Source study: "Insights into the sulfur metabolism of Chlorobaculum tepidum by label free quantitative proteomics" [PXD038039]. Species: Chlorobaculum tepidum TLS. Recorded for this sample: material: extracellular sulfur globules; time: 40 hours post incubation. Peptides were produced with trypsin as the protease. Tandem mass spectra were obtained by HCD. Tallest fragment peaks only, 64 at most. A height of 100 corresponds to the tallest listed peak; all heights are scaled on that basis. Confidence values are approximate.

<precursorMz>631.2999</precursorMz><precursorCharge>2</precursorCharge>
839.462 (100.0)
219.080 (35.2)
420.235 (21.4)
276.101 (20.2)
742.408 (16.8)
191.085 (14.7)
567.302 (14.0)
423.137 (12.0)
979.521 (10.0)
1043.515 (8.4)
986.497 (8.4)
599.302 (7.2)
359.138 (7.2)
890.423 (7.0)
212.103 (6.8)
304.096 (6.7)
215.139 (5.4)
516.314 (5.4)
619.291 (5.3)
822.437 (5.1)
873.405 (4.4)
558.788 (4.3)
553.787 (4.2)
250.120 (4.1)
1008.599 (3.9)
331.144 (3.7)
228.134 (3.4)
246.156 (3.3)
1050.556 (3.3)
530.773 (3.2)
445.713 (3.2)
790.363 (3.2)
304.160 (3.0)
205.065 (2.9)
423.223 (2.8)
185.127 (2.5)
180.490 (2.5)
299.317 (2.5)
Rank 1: M(ox)AGM(ox)PPEVIER
Conf.: confident, 99%
Modified residues: oxidation on M1 and oxidation on M4
Formula: C52H88N14O18S2
Calculated mass: 1260.5842 Da
Precursor mass error: +0.8 ppm
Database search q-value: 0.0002
Protein match: DNA mismatch repair protein MutS (mutS, Q8KCC0)
Protein positions: 794-804
Taxon: Chlorobaculum tepidum
Peak annotations:
304.160,y2 +ER
516.314,y4 +VI
742.408,y6 +PE
839.462,y7 +P
420.235,y7(2+)
986.497,y8 +M(ox)
1043.515,y9 +G
219.080,b2 +M(ox)A
276.101,b3 +G
423.137,b4 +M(ox)
822.437,y7-17
979.521,y9-64
1050.556,y10-64
212.103,b3-64
359.138,b4-64
191.085,a2
599.302,parent-64(2+)
205.065,internal GM(ox)
423.223,internal PPEV